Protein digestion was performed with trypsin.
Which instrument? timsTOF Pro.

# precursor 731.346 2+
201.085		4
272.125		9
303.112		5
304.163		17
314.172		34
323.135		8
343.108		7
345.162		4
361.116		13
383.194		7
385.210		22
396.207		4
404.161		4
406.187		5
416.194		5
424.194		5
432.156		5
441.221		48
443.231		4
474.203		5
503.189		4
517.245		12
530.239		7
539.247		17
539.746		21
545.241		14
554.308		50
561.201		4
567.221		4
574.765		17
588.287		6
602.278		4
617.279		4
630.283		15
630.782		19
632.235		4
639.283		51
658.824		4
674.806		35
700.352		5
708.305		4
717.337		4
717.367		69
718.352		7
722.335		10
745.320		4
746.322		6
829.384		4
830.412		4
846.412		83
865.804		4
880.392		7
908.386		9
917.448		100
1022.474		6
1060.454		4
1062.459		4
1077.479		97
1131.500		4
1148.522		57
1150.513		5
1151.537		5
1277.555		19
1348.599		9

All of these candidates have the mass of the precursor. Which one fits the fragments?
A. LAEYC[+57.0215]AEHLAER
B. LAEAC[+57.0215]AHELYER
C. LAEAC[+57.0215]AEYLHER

C, peptide LAEAC[+57.0215]AEYLHER. Matching the b and y ions to the spectrum gives 9 for A, 14 for B and 19 for C.

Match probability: 99%
Interpreted peaks: 304.163 = y(2) | 441.221 = y(3) | 554.308 = y(4) | 717.367 = y(5) | 846.412 = y(6) | 917.448 = y(7) | 1077.479 = y(8) | 539.247 = y(8)(2+) | 1148.522 = y(9) | 574.765 = y(9)(2+) | 1277.555 = y(10) | 639.283 = y(10)(2+) | 1348.599 = y(11) | 674.806 = y(11)(2+) | 314.172 = b(3) | 385.210 = b(4) | 545.241 = b(5) | 745.320 = b(7) | 908.386 = b(8) | 424.194 = y(3)-NH3 | 700.352 = y(5)-NH3 | 829.384 = y(6)-NH3 | 1060.454 = y(8)-NH3 | 530.239 = y(8)-H2O(2+) | 1131.500 = y(9)-NH3 | 630.283 = y(10)-H2O(2+) | 517.245 = a(5) | 880.392 = a(8) | 722.335 = p-H2O(2+) | 272.125 = int AEA | 303.112 = int AC[+57.0215]A | 343.108 = int EAC[+57.0215]-H2O | 361.116 = int EAC[+57.0215] | 432.156 = int AEAC[+57.0215] | 539.746 = y(8)(2+) M+1 | 630.782 = y(10)-H2O(2+) M+1